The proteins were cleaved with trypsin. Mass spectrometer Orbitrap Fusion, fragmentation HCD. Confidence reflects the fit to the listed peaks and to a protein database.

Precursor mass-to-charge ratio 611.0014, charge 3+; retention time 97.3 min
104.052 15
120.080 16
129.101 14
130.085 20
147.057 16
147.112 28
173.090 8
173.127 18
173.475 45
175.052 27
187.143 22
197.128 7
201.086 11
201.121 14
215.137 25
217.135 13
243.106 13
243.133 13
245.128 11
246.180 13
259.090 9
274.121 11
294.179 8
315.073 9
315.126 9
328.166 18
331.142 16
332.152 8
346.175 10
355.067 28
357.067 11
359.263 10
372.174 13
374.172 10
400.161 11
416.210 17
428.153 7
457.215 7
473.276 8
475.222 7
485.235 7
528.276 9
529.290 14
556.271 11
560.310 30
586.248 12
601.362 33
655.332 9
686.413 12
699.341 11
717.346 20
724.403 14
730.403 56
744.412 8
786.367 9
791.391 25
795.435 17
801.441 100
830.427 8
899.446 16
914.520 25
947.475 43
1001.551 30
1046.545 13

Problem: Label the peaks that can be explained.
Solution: [(147.112, "y1"), (246.180, "y2"), (359.263, "y3"), (601.362, "y5"), (730.403, "y6"), (801.441, "y7"), (914.520, "y8"), (1001.551, "y9"), (215.137, "b2"), (346.175, "b3"), (717.346, "b6"), (830.427, "b7"), (129.101, "y1-H2O"), (130.085, "y1-NH3"), (197.128, "b2-H2O"), (328.166, "b3-H2O"), (899.446, "b8-H2O"), (187.143, "a2"), (173.090, "int. AE-CO"), (173.127, "int. LS-CO"), (201.086, "int. AE"), (201.121, "int. LS"), (217.135, "int. ML-CO"), (243.106, "int. NQ"), (243.133, "int. LE"), (245.128, "int. ML"), (259.090, "int. EE"), (315.126, "int. AEN"), (372.174, "int. LEE"), (374.172, "int. MLE"), (475.222, "int. TMLE"), (485.235, "int. ENQL"), (104.052, "imm(M)")]

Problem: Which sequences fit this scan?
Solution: LTMLEELSLAENQLVK
Est. probability: 99%

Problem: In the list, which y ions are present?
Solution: y1, y2, y3, y5, y6, y7, y8 and y9.

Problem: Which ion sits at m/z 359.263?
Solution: m/z 359.263, ion y3, the last 3 residues (LVK), charge 1+.

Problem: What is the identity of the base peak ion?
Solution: The peak at m/z 801.441 belongs to y7, i.e. the last 7 residues (AENQLVK), charge 1+.

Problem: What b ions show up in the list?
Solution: b2, b3, b6 and b7.